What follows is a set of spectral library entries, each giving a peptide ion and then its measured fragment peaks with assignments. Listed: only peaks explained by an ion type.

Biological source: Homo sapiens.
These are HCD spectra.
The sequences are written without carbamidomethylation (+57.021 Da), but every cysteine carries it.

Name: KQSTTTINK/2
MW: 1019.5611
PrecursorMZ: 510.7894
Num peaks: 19
84.05 56 imm. Q-NH3
84.08 605 imm. K-NH3
86.10 88 imm. L/I
101.07 104 imm. Q
101.11 56 a1
129.10 999 y1-H2O
130.09 120 y1-NH3
147.11 235 y1
239.15 74 b2-H2O
240.13 114 b2-NH3
244.13 49 y2-NH3
257.16 69 b2
261.16 142 y2
501.78 48 precursor-H2O^2
502.28 127 precursor-NH3^2
760.42 38 b7
764.42 188 y7
875.45 103 y8-NH3
892.47 93 y8
Estimated confidence: 0.90
Alternative assignments: KQSTTTLNK, probability 0.10

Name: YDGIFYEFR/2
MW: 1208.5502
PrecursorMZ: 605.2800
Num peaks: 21
102.06 58 imm. E
120.08 412 imm. F
136.08 999 imm. Y
158.09 78 y1-NH3
175.12 213 y1
233.16 74 int IF-CO
251.10 156 a2
261.16 66 int IF
279.10 245 b2
283.14 72 int FY-CO
293.11 40 int YE
305.16 77 y2-NH3
311.14 53 int FY
322.19 250 y2
336.12 248 b3
451.23 44 y3
614.29 128 y4
761.36 425 y5
874.44 40 y6
931.47 220 y7
1046.50 88 y8
Estimated confidence: 0.99

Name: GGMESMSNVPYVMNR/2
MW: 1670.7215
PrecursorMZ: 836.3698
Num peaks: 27
136.08 23 imm. Y
175.12 63 y1
202.08 26 int SN
246.09 52 b3
261.09 64 int ME
261.12 43 int PY
272.14 30 y2-NH3
289.16 51 y2
330.11 33 int MES-H2O
348.12 26 int MES
360.19 50 int VPY
375.13 28 b4
403.18 27 y3-NH3
420.20 133 y3
444.15 24 b5-H2O
462.16 29 b5
682.34 36 y5
762.36 72 y6-NH3
779.39 999 y6
876.32 26 b9-NH3
878.46 149 y7
893.35 30 b9
992.50 164 y8
1079.53 343 y9
1210.57 135 y10
1297.61 164 y11
1426.65 26 y12
Estimated confidence: 0.99

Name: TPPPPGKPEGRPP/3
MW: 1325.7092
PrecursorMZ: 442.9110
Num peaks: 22
127.09 157 int PG-CO
155.08 113 int PG
171.11 318 a2
186.12 65 int GK
195.11 101 y2-H2O
199.11 131 b2
213.12 51 y2
283.18 92 int PGK
326.67 116 y6^2
344.53 83 y10^3
369.22 55 y3
376.88 108 y11^3
380.23 102 int PPGK
409.23 67 y12^3
426.25 63 y4
467.76 358 y9^2
516.29 999 y10^2
564.81 405 y11^2
652.34 475 y6
837.46 56 y8
934.51 274 y9
1031.56 47 y10
Estimated confidence: 0.99